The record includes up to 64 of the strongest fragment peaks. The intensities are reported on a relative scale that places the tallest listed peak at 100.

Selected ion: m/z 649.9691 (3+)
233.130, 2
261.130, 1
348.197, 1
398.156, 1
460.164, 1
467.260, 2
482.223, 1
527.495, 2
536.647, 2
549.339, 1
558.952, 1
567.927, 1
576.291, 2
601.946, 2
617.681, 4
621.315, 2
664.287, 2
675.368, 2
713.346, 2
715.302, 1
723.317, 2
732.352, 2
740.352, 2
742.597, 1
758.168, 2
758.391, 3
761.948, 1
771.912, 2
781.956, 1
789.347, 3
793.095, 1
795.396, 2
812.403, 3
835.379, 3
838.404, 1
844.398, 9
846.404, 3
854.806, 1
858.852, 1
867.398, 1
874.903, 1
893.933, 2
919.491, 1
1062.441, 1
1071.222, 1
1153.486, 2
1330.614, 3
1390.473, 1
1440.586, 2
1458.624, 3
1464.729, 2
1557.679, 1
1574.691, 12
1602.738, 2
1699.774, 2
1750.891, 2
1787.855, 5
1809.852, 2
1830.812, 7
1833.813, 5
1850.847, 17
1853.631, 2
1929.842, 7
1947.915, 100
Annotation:
  1947.92 precursor
  1850.85 y15
  1574.69 y13
  844.40 y14^2+
  1830.81 b15
  1833.81 y15-NH3
  758.39 y6
  835.38 y14-H2O^2+
  812.40 y14-CH4SO^2+
  1330.61 y11
  621.32 y5
  1699.77 b14-H2O
  664.29 b11^2+
  713.35 b6-H2O
  233.13 a2
  261.13 b2
  1557.68 y13-NH3
  460.16 internal-SDEQ
  1062.44 b9
Matches: {"PYIDELSDEQHRM[Oxidation]SLV": "99%"}
Modified residues: oxidation on M13 | Precursor error: -9.7 ppm | Matched intensity: 68% | Bonds covered: 8 of 15 | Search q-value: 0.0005 | Source protein: Reticulon-1 (Rtn1, Q64548) | Observed mass: 1946.885 Da | Residues the ladder does not order: D4-E5, L6-E9, R12-L15

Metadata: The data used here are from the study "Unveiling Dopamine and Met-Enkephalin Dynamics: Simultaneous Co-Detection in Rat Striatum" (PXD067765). Species sampled: Rattus norvegicus. Protease: none. Instrument for these spectra: timsTOF Pro 2.